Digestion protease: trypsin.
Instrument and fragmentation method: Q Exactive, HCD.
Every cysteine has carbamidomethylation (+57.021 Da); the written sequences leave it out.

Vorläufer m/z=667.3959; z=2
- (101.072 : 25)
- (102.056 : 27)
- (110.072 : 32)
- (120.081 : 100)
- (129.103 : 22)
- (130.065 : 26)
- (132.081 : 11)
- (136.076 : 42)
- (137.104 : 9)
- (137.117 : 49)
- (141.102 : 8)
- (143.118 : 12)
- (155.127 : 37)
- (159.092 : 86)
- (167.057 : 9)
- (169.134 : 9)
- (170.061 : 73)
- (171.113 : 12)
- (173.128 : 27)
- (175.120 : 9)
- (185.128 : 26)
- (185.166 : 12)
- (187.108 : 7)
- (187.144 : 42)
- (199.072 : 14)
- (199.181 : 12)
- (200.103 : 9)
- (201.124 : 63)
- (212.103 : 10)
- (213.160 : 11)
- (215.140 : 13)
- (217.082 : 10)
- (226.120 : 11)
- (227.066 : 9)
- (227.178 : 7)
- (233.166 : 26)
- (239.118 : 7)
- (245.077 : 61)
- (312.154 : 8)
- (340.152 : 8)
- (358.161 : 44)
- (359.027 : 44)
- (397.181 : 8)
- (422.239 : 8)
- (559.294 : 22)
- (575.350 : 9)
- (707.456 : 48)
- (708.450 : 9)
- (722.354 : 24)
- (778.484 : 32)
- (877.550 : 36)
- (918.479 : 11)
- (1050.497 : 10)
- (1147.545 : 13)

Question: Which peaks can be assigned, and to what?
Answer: y(1) 155.127; y(7) 707.456; y(8) 778.484; b(2) 245.077; b(3) 358.161; y(1)-H2O 137.117; b(2)-H2O 227.066; b(3)-H2O 340.152; a(1) 102.056; a(2) 217.082; internal PAG 226.120

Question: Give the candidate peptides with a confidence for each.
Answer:
1. EDLVVAPAGITLK[Label:13C(6)15N(2)] (confidence 99%)

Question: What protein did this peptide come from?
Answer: Inosine-5'-monophosphate dehydrogenase 2 (IMPDH2, P12268, Homo sapiens), residues 183 to 195.

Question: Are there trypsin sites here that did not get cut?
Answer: Missed cleavages: none.

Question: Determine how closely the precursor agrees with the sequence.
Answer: Theoretical m/z = 667.3945, thus error = +2.1 ppm.